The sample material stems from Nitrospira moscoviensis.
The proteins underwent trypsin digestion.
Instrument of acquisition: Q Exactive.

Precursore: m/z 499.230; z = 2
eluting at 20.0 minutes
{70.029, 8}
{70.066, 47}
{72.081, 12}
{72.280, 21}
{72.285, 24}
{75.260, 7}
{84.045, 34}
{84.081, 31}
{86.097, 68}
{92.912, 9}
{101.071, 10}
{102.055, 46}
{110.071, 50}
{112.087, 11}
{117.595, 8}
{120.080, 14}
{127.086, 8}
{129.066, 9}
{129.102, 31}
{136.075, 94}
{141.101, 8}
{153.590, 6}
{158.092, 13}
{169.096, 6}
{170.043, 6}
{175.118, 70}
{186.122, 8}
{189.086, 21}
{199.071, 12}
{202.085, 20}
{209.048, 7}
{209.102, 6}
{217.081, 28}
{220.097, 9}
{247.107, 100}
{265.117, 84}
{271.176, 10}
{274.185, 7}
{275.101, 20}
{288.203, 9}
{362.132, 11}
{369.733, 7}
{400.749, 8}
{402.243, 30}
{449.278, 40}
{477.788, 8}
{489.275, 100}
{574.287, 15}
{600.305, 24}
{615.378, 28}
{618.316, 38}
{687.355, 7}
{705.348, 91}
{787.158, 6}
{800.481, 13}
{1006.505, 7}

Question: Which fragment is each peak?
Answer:
* 175.118 = y1 +R
* 288.203 = y2 +L
* 402.243 = y3 +N
* 489.275 = y4 +S
* 618.316 = y5 +E
* 705.348 = y6 +S
* 158.092 = y1-NH3
* 271.176 = y2-NH3
* 600.305 = y5-H2O
* 275.101 = b2-H2O
* 362.132 = b3-H2O
* 102.055 = a1
* 265.117 = a2
* 189.086 = int SE-CO
* 199.071 = int SE-H2O
* 217.081 = int SE
* 84.045 = E-H2O immonium
* 86.097 = L/I immonium
* 112.087 = R-NH3 immonium
* 136.075 = Y immonium

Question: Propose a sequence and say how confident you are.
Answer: EYSESNLR
ID confidence: high

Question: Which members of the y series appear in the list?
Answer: y1, y2, y3, y4, y5 and y6.

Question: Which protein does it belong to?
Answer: Multidrug resistance ABC transporter ATP-binding and permease (NITMOv2_2407, A0A0K2GDZ0), residues 227 to 234.